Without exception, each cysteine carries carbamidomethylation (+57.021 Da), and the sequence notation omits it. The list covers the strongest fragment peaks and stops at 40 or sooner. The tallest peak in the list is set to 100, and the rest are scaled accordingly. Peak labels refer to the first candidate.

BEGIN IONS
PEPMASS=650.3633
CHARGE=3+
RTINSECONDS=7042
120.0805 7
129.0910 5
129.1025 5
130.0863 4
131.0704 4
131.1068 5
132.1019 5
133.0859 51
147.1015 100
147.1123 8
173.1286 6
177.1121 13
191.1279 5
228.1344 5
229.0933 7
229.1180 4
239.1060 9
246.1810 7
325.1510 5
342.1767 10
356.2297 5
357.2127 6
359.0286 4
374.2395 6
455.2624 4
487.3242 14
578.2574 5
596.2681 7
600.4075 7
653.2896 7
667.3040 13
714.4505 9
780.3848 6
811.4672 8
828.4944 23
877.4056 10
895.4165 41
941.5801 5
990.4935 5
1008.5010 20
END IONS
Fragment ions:
147.1123: y1
246.1810: y2
374.2395: y3
487.3242: y4
600.4075: y5
714.4505: y6
828.4944: y7
941.5801: y8
596.2681: b5
667.3040: b6
780.3848: b7
895.4165: b8
1008.5010: b9
129.1025: y1-H2O
130.0863: y1-NH3
356.2297: y3-H2O
357.2127: y3-NH3
811.4672: y7-NH3
578.2574: b5-H2O
325.1510: b6-H2O(2+)
877.4056: b8-H2O
990.4935: b9-H2O
228.1344: internal-IN
229.0933: internal-NN
229.1180: internal-ID
342.1767: internal-INN
455.2624: internal-LINN
Top candidate: EISHEAIDLINNLLQVK, probability 99%
Mass error: +2.6 ppm | Cleavages seen: 12 of 16 | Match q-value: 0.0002 | Source protein: Serine/threonine-protein kinase D1 (PRKD1, Q15139) | Protein positions: 807-823 | Protein's organism: Homo sapiens | Stretches of unproven order: E1-E5

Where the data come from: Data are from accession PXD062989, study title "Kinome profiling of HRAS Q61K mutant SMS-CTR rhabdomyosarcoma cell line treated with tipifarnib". The sample was prepared from Homo sapiens. Sample details: strain: SMS-CTR; material: rhabdomyosarcoma cell line; genotype: HRAS Q61K mutant; extract: multiplexed kinase inhibitor bead enrichment. The protease here was trypsin. Instrument = Q Exactive HF; fragmentation = HCD.